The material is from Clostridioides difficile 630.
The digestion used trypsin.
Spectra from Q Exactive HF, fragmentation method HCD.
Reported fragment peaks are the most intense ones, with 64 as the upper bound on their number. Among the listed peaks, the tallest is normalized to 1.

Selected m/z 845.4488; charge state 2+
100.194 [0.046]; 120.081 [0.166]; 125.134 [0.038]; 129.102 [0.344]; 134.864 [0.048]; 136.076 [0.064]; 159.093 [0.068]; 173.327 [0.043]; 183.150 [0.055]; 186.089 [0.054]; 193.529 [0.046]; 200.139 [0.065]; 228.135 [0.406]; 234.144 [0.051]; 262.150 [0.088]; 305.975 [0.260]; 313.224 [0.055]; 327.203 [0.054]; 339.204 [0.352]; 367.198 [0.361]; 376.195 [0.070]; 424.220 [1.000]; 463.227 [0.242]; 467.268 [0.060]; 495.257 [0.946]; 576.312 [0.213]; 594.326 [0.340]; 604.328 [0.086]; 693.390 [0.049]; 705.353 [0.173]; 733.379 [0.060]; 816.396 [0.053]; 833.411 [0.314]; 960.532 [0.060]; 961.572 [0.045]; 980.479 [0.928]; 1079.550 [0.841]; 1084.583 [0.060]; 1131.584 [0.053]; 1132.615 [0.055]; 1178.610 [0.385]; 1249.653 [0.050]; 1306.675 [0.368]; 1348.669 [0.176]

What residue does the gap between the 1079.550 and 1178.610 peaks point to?
The two peaks differ by 99.060; this matches valine (V), residue mass 99.068.

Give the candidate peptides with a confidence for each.
* QVGVGAVVFQELSNSR | 0.99

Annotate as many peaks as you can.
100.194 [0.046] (unknown); 120.081 [0.166] (immonium F); 125.134 [0.038] (unknown); 129.102 [0.344] (unknown); 134.864 [0.048] (unknown); 136.076 [0.064] (unknown); 159.093 [0.068] (unknown); 173.327 [0.043] (unknown); 183.150 [0.055] (unknown); 186.089 [0.054] (unknown); 193.529 [0.046] (unknown); 200.139 [0.065] (a2); 228.135 [0.406] (b2); 234.144 [0.051] (unknown); 262.150 [0.088] (y2); 305.975 [0.260] (unknown); 313.224 [0.055] (unknown); 327.203 [0.054] (int VGAV); 339.204 [0.352] (unknown); 367.198 [0.361] (b4-NH3); 376.195 [0.070] (y3); 424.220 [1.000] (b5-NH3); 463.227 [0.242] (y4); 467.268 [0.060] (unknown); 495.257 [0.946] (b6-NH3); 576.312 [0.213] (y5); 594.326 [0.340] (b7-NH3); 604.328 [0.086] (unknown); 693.390 [0.049] (b8-NH3); 705.353 [0.173] (y6); 733.379 [0.060] (unknown); 816.396 [0.053] (unknown); 833.411 [0.314] (y7); 960.532 [0.060] (unknown); 961.572 [0.045] (unknown); 980.479 [0.928] (y8); 1079.550 [0.841] (y9); 1084.583 [0.060] (unknown); 1131.584 [0.053] (unknown); 1132.615 [0.055] (unknown); 1178.610 [0.385] (y10); 1249.653 [0.050] (y11); 1306.675 [0.368] (y12); 1348.669 [0.176] (unknown)

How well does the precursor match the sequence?
Calculated m/z: 845.4496; error: -0.9 ppm.

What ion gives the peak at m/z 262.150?
m/z: 262.150 | Ion: y2 | Description: the last 2 residues (SR), charge 1+

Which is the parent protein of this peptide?
Arginine--tRNA ligase (argS, Q189Q7), residues 414 to 429.

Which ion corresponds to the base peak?
Identity of m/z 424.220: b5-NH3 - the first 5 residues (QVGVG), charge 1+ after loss of ammonia.